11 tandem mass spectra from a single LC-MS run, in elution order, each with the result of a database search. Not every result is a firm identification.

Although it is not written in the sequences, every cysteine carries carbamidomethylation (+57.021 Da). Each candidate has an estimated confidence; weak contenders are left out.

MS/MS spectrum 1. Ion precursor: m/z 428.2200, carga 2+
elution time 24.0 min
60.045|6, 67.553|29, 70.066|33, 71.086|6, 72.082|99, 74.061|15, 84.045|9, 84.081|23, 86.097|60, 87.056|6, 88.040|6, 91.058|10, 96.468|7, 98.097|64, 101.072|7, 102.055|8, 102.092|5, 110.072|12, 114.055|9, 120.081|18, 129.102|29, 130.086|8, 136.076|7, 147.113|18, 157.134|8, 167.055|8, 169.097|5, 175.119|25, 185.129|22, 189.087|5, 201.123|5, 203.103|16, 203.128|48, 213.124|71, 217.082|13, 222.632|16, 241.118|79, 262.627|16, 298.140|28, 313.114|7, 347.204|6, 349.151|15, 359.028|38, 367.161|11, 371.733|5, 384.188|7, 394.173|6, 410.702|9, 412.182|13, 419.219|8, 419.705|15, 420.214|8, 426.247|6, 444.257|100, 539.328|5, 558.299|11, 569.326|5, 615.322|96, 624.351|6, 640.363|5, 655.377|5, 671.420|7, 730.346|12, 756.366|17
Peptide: [Delta:H(2)C(2)]-VDGNPATR (85%)
Precursor neutral mass: 854.425 Da
Peak assignments: 70.066 [imm. P], 72.082 [imm. V], 74.061 [imm. T], 87.056 [imm. N], 88.040 [imm. D], 98.097 [a1], 169.097 [int(PA)], 175.119 [y1], 213.124 [a2], 222.632 [y4²⁺], 241.118 [b2], 298.140 [b3], 347.204 [y3], 384.188 [a4], 394.173 [b4-H2O], 412.182 [b4], 419.705 [prec-NH3²⁺], 426.247 [y4-H2O], 444.257 [y4], 558.299 [y5], 615.322 [y6], 730.346 [y7]

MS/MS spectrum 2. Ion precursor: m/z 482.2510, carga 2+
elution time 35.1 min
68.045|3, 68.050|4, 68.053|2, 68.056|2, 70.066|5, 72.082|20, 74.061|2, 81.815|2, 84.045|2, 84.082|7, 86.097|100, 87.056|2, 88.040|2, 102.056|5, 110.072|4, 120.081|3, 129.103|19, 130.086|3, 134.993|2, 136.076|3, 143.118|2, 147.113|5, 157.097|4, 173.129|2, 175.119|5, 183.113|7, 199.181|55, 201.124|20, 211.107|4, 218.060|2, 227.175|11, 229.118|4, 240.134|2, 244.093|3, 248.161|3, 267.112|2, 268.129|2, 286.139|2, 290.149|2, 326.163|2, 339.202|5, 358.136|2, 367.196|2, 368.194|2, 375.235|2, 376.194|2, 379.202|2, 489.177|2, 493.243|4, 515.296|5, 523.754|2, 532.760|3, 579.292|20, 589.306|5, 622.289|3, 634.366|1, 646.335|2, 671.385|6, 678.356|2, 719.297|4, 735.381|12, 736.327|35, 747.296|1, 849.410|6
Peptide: LINENMTK picked at isotope +1 (90%)
Precursor neutral mass: 962.487 Da (M+1 peak)
Peak assignments: 74.061 [imm. T], 84.045 [imm. E-H2O], 84.082 [imm. K-NH3], 86.097 [imm. L/I], 87.056 [imm. N], 102.056 [imm. E], 129.103 [y1-H2O], 130.086 [y1-NH3], 147.113 [y1], 199.181 [a2], 227.175 [b2], 244.093 [int(NE)], 248.161 [y2], 358.136 [int(NEN)], 379.202 [y3], 489.177 [int(NENM)], 493.243 [y4], 622.289 [y5], 719.297 [y6-NH3], 736.327 [y6], 849.410 [y7]

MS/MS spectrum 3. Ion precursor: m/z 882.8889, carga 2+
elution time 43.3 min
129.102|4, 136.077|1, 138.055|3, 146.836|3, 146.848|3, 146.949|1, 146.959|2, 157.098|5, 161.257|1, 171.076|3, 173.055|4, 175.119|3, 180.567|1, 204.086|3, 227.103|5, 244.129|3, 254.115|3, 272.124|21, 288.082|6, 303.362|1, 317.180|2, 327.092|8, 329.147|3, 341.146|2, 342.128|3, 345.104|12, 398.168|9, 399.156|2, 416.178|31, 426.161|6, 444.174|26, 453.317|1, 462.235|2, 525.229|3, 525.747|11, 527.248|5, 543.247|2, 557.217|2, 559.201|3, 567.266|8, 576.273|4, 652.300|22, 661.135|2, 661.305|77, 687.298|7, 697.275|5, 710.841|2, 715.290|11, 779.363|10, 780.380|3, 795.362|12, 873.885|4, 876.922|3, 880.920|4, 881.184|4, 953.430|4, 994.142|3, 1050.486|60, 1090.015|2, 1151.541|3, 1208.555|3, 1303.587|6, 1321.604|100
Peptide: GDDGVP[Oxidation]GTPGTP[Oxidation]GYTGER (70%)
Precursor neutral mass: 1763.763 Da
Peak assignments: 129.102 [int(GV-CO)], 136.077 [imm. Y], 157.098 [int(GV)], 171.076 [int(P[Oxidation]G)], 173.055 [b2], 175.119 [y1], 272.124 [int(DGV)], 288.082 [b3], 327.092 [b4-H2O], 329.147 [int(GTP[Oxidation]G)], 345.104 [b4], 416.178 [a5], 426.161 [b5-H2O], 444.174 [b5], 462.235 [y4], 525.747 [y10²⁺], 527.248 [int(P[Oxidation]GTPGT)], 557.217 [b6], 567.266 [y11-H2O²⁺], 576.273 [y11²⁺], 652.300 [y13-H2O²⁺], 661.305 [y13²⁺], 687.298 [a8], 697.275 [b8-H2O], 710.841 [y14²⁺], 715.290 [b8], 795.362 [y7], 873.885 [prec-H2O²⁺], 953.430 [y9], 1050.486 [y10], 1151.541 [y11], 1208.555 [y12], 1303.587 [y13-H2O], 1321.604 [y13]

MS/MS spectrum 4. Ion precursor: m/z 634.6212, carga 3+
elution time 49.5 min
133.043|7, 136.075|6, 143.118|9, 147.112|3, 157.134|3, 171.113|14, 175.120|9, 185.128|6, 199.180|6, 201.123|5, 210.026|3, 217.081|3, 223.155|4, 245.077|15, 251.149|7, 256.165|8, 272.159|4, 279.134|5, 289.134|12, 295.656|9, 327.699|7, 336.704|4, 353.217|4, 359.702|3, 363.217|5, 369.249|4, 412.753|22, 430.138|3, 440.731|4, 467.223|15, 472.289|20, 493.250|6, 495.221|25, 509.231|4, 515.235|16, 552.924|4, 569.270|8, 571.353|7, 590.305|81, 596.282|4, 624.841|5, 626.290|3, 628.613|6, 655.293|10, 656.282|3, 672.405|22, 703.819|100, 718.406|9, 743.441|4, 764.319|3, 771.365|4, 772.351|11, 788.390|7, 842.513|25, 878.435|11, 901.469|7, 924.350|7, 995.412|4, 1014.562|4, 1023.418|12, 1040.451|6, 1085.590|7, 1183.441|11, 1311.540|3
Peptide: DELHPGDCVCKPGFGGR picked at isotope +1 (99%)
Precursor neutral mass: 1900.842 Da (M+1 peak)
Peak assignments: 133.043 [imm. C(cam)], 175.120 [y1], 217.081 [a2], 223.155 [int(LH-CO)], 245.077 [b2], 251.149 [int(LH)], 289.134 [int(CK)], 295.656 [y6²⁺], 359.702 [y7²⁺], 430.138 [int(PGDC)], 467.223 [a4], 493.250 [y5], 495.221 [b4], 515.235 [y14³⁺], 569.270 [y10²⁺], 590.305 [y6], 628.613 [prec-NH3³⁺], 655.293 [y12²⁺], 656.282 [b11²⁺], 703.819 [y13²⁺], 718.406 [y7], 764.319 [b7], 772.351 [y14²⁺], 878.435 [y8], 924.350 [b8], 1023.418 [b9], 1183.441 [b10], 1311.540 [b11]

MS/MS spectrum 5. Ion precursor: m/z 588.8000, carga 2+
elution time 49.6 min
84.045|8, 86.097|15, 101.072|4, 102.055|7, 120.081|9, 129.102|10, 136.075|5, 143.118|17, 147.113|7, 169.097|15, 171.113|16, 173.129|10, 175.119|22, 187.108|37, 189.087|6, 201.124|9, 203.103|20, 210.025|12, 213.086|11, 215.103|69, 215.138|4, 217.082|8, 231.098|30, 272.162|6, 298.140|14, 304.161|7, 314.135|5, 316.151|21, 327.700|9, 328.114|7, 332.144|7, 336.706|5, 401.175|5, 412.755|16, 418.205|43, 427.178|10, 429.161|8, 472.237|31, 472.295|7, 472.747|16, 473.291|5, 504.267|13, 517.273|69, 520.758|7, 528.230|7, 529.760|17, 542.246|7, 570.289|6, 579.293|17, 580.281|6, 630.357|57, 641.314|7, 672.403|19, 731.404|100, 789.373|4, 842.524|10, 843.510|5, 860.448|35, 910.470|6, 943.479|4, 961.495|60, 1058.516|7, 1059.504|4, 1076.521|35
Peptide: VDTETLVNER picked at isotope +1 (99%)
Precursor neutral mass: 1175.585 Da (M+1 peak)
Peak assignments: 84.045 [imm. E-H2O], 86.097 [imm. L/I], 102.055 [imm. E], 175.119 [y1], 187.108 [a2], 189.087 [int(DT-CO)], 203.103 [int(TE-CO)], 213.086 [int(TE-H2O)], 215.103 [b2], 215.138 [int(TL)], 217.082 [int(DT)], 231.098 [int(TE)], 298.140 [b3-H2O], 304.161 [y2], 314.135 [int(TET-H2O)], 316.151 [b3], 332.144 [int(TET)], 401.175 [y3-NH3], 418.205 [y3], 427.178 [b4-H2O], 517.273 [y4], 528.230 [b5-H2O], 529.760 [y9-H2O²⁺], 579.293 [prec-H2O²⁺], 630.357 [y5], 641.314 [b6-H2O], 731.404 [y6], 860.448 [y7], 943.479 [y8-H2O], 961.495 [y8], 1058.516 [y9-H2O], 1059.504 [y9-NH3], 1076.521 [y9]

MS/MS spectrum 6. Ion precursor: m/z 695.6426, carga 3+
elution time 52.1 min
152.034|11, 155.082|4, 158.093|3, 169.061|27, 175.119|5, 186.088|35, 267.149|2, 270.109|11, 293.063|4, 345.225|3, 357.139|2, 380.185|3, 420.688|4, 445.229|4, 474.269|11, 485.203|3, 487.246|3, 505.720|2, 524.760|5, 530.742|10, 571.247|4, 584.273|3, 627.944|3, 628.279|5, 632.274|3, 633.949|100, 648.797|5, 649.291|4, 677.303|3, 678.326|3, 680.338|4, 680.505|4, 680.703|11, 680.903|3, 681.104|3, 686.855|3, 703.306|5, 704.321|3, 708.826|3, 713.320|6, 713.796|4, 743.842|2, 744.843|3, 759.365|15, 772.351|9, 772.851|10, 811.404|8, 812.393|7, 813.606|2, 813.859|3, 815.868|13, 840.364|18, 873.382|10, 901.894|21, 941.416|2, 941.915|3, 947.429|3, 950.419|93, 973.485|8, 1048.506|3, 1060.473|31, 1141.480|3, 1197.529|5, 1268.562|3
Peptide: GQPGDSGAFAHP[Oxidation]GMP[Oxidation]GDEGLR (70%)
Precursor neutral mass: 2083.906 Da
Peak assignments: 155.082 [int(PG)], 158.093 [a2], 169.061 [b2-NH3], 175.119 [y1], 186.088 [b2], 270.109 [int(PGD)], 345.225 [y3], 357.139 [int(PGDS)], 380.185 [y7²⁺], 474.269 [y4], 485.203 [int(PGDSGA)], 530.742 [y10²⁺], 633.949 [y19³⁺], 743.842 [y14²⁺], 759.365 [y7], 772.351 [y15²⁺], 772.851 [y15²⁺ M+1], 815.868 [y16²⁺], 873.382 [y17²⁺], 901.894 [y18²⁺], 941.416 [y19-H2O²⁺], 941.915 [y19-NH3²⁺], 947.429 [y9], 950.419 [y19²⁺], 1060.473 [y10], 1197.529 [y11], 1268.562 [y12]

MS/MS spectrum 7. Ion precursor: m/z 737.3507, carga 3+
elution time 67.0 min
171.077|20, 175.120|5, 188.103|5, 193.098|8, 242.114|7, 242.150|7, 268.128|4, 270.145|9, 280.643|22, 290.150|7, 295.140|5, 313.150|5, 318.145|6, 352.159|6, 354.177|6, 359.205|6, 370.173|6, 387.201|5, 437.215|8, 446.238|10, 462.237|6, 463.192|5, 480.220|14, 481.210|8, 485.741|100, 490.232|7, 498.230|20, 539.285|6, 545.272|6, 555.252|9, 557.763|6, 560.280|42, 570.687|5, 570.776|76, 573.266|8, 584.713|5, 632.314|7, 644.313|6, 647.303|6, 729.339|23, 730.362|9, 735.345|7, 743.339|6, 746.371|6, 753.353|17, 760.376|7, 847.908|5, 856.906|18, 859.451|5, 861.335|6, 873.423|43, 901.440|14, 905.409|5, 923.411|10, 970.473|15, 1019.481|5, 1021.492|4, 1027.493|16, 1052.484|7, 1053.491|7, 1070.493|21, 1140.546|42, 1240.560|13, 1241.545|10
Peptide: SGPAGQPGTP[Oxidation]GFP[Oxidation]GPP[Oxidation]GAWSPSR (75%)
Precursor neutral mass: 2209.030 Da
Peak assignments: 171.077 [int(P[Oxidation]G)], 175.120 [y1], 242.114 [b3], 268.128 [int(P[Oxidation]GP)], 295.140 [b4-H2O], 313.150 [b4], 318.145 [int(P[Oxidation]GF)], 352.159 [b5-H2O], 354.177 [int(PAGQ)], 359.205 [y3], 370.173 [b5], 437.215 [y8²⁺], 446.238 [y4], 480.220 [b6-H2O], 481.210 [b6-NH3], 485.741 [y9²⁺], 498.230 [b6], 570.776 [y11²⁺], 573.266 [int(PGTP[Oxidation]GF)], 632.314 [y5], 644.313 [y12²⁺], 729.339 [y14²⁺], 735.345 [b9-H2O], 753.353 [b9], 760.376 [y7], 847.908 [y17-H2O²⁺], 856.906 [y17²⁺], 873.423 [y8], 905.409 [b11-H2O], 970.473 [y9], 1027.493 [y10], 1052.484 [b12-H2O], 1053.491 [y22-NH3²⁺], 1070.493 [b12], 1140.546 [y11], 1240.560 [b14]

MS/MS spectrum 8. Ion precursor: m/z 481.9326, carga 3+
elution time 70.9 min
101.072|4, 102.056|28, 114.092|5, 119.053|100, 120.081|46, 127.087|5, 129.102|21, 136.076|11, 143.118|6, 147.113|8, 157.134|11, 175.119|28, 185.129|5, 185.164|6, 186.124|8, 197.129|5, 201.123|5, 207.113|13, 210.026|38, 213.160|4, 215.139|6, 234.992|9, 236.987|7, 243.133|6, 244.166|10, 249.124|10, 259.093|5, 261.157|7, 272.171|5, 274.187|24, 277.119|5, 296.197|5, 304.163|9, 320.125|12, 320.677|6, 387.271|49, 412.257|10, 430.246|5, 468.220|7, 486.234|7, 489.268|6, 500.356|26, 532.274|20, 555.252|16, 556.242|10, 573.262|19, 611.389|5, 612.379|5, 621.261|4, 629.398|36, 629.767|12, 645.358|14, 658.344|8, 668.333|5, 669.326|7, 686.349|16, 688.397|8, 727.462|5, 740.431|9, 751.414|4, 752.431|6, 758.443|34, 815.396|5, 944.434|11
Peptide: KN[Deamidated]QNSIEEILVR (55%) / KNQN[Deamidated]SIEEILVR (35%) / KNQ[Deamidated]NSIEEILVR (5%)
Precursor neutral mass: 1442.776 Da
Peak assignments for the leading candidate: 101.072 [imm. Q], 102.056 [imm. E], 175.119 [y1], 274.187 [y2], 387.271 [y3], 468.220 [b4-H2O], 486.234 [b4], 500.356 [y4], 555.252 [b5-H2O], 556.242 [b5-NH3], 573.262 [b5], 611.389 [y5-H2O], 612.379 [y5-NH3], 629.398 [y5], 658.344 [y11²⁺], 668.333 [b6-H2O], 669.326 [b6-NH3], 686.349 [b6], 740.431 [y6-H2O], 758.443 [y6], 815.396 [b7], 944.434 [b8]

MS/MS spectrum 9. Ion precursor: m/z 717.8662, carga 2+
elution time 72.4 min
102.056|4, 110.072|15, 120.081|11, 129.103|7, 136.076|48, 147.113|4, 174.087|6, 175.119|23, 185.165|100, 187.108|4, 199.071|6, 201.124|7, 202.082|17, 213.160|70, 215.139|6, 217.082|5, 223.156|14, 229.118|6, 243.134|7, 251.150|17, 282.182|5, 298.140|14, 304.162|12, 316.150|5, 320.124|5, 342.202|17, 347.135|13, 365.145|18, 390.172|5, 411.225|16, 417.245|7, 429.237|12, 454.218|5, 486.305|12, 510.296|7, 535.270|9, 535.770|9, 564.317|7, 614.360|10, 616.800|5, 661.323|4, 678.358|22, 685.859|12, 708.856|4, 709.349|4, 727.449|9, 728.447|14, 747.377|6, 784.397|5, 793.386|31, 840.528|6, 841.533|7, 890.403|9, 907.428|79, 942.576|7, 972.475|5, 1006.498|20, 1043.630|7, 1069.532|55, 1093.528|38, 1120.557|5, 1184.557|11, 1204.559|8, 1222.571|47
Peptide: LVESVNN[Deamidated]NFLER (95%)
Precursor neutral mass: 1433.718 Da
Peak assignments: 102.056 [imm. E], 120.081 [imm. F], 175.119 [y1], 185.165 [a2], 187.108 [int(SV)], 199.071 [int(ES-H2O)], 201.124 [int(VE-CO)], 213.160 [b2], 215.139 [int(LE-CO)], 217.082 [int(ES)], 229.118 [int(VE)], 243.134 [int(LE)], 298.140 [int(VES-H2O)], 304.162 [y2], 316.150 [int(VES)], 342.202 [b3], 411.225 [b4-H2O], 417.245 [y3], 429.237 [b4], 454.218 [y7²⁺], 510.296 [b5-H2O], 564.317 [y4], 661.323 [y11²⁺], 678.358 [y5], 708.856 [prec-H2O²⁺], 709.349 [prec-NH3²⁺], 793.386 [y6], 890.403 [y7-NH3], 907.428 [y7], 1006.498 [y8], 1093.528 [y9], 1204.559 [y10-H2O], 1222.571 [y10]

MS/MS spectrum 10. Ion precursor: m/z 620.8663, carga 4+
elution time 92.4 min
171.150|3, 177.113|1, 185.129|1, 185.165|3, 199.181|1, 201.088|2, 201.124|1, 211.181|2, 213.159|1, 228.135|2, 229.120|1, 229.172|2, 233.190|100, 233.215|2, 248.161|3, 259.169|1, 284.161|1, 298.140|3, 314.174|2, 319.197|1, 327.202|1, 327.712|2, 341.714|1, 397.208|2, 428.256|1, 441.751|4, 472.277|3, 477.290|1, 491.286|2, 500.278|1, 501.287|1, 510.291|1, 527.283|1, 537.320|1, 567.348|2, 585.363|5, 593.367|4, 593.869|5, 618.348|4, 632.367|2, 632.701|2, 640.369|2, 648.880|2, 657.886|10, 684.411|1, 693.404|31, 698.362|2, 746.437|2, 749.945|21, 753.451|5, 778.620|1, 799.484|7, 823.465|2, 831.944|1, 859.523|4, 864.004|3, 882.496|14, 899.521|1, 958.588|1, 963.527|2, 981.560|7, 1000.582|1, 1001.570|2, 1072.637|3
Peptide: IKETLPAEVLAEINVLKGEIATK picked at isotope +1 (99%)
Precursor neutral mass: 2479.436 Da (M+1 peak)
Peak assignments: 177.113 [b3-H2O²⁺], 185.129 [int(LA)], 185.165 [int(VL-CO)], 201.088 [int(AE)], 201.124 [int(EV-CO)], 213.159 [int(VL)], 228.135 [int(IN)], 229.120 [int(EV)], 248.161 [y2], 298.140 [int(PAE)], 314.174 [int(LAE)], 319.197 [y3], 327.202 [int(INV)], 341.714 [b6²⁺], 397.208 [int(PAEV)], 441.751 [b8²⁺], 472.277 [b4], 491.286 [b9²⁺], 510.291 [int(PAEVL)], 567.348 [b5-H2O], 585.363 [b5], 593.367 [y11²⁺], 593.869 [y11²⁺ M+1], 618.348 [y6], 632.367 [y18³⁺], 632.701 [y18³⁺ M+1], 648.880 [y12-H2O²⁺], 657.886 [y12²⁺], 693.404 [y13²⁺], 746.437 [y7], 749.945 [y14²⁺], 753.451 [b7], 799.484 [y15²⁺], 859.523 [y8], 864.004 [y16²⁺], 882.496 [b8], 899.521 [y17²⁺], 958.588 [y9], 981.560 [b9], 1072.637 [y10]

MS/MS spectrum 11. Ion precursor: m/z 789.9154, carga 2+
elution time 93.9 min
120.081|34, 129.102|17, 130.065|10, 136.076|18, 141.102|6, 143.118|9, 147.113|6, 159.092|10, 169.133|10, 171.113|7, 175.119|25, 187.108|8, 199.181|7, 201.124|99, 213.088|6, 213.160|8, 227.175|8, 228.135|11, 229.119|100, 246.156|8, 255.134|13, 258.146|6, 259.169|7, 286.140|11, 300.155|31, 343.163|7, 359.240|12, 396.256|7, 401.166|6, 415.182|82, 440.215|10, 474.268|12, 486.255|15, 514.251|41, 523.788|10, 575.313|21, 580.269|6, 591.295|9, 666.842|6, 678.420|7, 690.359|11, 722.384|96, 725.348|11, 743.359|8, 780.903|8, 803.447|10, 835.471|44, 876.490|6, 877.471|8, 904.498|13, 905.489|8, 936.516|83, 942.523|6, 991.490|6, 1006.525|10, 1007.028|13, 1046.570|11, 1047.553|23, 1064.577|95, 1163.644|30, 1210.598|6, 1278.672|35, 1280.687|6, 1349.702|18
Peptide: DIADVQTIFTDLAR picked at isotope +1 (99%)
Precursor neutral mass: 1577.816 Da (M+1 peak)
Peak assignments: 120.081 [imm. F], 175.119 [y1], 201.124 [a2], 228.135 [int(VQ)], 229.119 [b2], 246.156 [y2], 286.140 [int(ADV)], 300.155 [b3], 343.163 [int(DVQ)], 359.240 [y3], 415.182 [b4], 474.268 [y4], 486.255 [a5], 514.251 [b5], 523.788 [y9-H2O²⁺], 575.313 [y5], 666.842 [y12-NH3²⁺], 722.384 [y6], 725.348 [b7-H2O], 743.359 [b7], 780.903 [prec-NH3²⁺], 835.471 [y7], 936.516 [y8], 1046.570 [y9-H2O], 1047.553 [y9-NH3], 1064.577 [y9], 1163.644 [y10], 1278.672 [y11], 1349.702 [y12]

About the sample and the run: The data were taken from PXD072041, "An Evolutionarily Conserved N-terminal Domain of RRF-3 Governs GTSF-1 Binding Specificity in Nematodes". The study's record names Caenorhabditis briggsae and Pristionchus pacificus. Protein digestion was performed with trypsin. Data were collected with HCD fragmentation on Q Exactive Plus.